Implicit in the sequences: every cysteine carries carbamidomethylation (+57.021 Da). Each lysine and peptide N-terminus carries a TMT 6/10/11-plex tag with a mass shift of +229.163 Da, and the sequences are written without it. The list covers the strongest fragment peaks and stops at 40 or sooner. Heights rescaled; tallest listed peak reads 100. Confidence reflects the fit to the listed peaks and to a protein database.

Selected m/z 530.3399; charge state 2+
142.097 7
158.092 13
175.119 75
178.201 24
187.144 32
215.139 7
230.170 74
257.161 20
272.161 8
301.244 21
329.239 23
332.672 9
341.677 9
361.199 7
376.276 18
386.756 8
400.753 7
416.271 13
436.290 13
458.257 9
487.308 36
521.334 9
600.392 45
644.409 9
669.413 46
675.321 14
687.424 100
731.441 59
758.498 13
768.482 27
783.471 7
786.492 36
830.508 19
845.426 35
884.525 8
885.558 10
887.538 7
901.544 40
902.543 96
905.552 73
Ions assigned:
175.119 → y1 +R
644.409 → y6
731.441 → y7 +S
329.239 → b1 +V
416.271 → b2 +S
487.308 → b3 +A
600.392 → b4 +L
687.424 → b5 +S
786.492 → b6 +V
885.558 → b7 +V
158.092 → y1-NH3
257.161 → y2-NH3
669.413 → b5-H2O
768.482 → b6-H2O
301.244 → a1
758.498 → a6
521.334 → precursor-H2O++
272.161 → int SAL
230.170 → intact tag
First choice: VSALSVVR
Estimated probability: 99%
Formula: C44[13C]4H87N12[15N]O13 | Calculated mass: 1058.6651 Da | Mass error: +0.2 ppm | Cleavages seen: 7 of 7 | Organism: Mus musculus | Order taken from the database: none

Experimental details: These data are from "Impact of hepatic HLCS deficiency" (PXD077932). Taxonomy: Mus musculus. The sample: run type: fraction series; material: liver; genotype: Hlcs floxed; time: 24 h fasted; tmt mix: eGFP-injected control and iCre-injected Hlcs liver knockout; fraction: 7. Protease used: trypsin. The measurements used Orbitrap Fusion Lumos as the mass spectrometer and HCD for fragmentation.